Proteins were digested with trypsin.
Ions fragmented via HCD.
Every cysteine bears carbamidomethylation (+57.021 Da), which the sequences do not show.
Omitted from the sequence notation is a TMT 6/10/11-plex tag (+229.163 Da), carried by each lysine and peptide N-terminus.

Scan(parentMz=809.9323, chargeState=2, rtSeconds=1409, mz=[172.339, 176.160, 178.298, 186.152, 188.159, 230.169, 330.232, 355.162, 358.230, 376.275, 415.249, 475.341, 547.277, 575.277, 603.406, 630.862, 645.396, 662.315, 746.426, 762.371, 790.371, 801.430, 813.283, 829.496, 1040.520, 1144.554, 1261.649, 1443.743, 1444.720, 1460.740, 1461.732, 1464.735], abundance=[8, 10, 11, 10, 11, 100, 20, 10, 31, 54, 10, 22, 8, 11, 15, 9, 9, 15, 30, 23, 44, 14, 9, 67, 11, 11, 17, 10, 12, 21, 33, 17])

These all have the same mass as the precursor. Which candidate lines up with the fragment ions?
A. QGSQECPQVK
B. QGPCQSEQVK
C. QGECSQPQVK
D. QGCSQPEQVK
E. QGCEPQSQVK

Choose D, QGCSQPEQVK. Matched b and y ions stand at 6 for A, 6 for B, 6 for C, 10 for D and 7 for E.

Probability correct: 99%
Peaks accounted for:
y(1): 376.28
y(2): 475.34
y(3): 603.41
y(5): 829.50
y(9): 1261.65
b(1): 358.23
b(2): 415.25
b(3): 575.28
b(4): 662.32
b(5): 790.37
a(1): 330.23
a(3): 547.28
a(5): 762.37
p-17^2+: 801.43
internal-QPE: 355.16
whole tag: 230.17